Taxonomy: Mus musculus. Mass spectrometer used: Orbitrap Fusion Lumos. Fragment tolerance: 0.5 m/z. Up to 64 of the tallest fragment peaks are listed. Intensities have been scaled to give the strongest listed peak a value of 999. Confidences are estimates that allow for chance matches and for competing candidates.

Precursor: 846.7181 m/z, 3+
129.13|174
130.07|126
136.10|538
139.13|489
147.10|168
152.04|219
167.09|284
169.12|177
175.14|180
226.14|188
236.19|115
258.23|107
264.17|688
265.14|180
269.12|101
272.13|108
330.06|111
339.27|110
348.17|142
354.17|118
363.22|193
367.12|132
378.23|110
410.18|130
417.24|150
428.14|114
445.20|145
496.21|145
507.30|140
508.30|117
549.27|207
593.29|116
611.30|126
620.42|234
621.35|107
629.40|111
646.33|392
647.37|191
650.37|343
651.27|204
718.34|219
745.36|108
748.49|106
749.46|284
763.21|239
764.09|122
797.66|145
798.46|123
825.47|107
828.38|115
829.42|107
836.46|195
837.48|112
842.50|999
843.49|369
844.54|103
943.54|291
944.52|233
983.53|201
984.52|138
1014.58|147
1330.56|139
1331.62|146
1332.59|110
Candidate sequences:
* LPS(ph)PTAAPQQS(ph)ASQATPVTQGQGR 50%
* LPS(ph)PTAAPQQSAS(ph)QATPVTQGQGR 45%
Source protein: Synapsin-1 (Syn1, O88935)
Taxon: Mus musculus
Matched peaks (top candidate):
842.50  y8
646.33  y6
843.49  y8 isotope
943.54  y9
749.46  b15-H3PO4++ or y15-H3PO4++
620.42  b7-H3PO4
718.34  b7
549.27  b6-H3PO4
983.53  y20-H3PO4++
175.14  y1
417.24  y4
1014.58  y10
629.40  b6-H2O or y6-NH3
378.23  b3
745.36  y7
621.35  b7-H3PO4 isotope
825.47  y8-NH3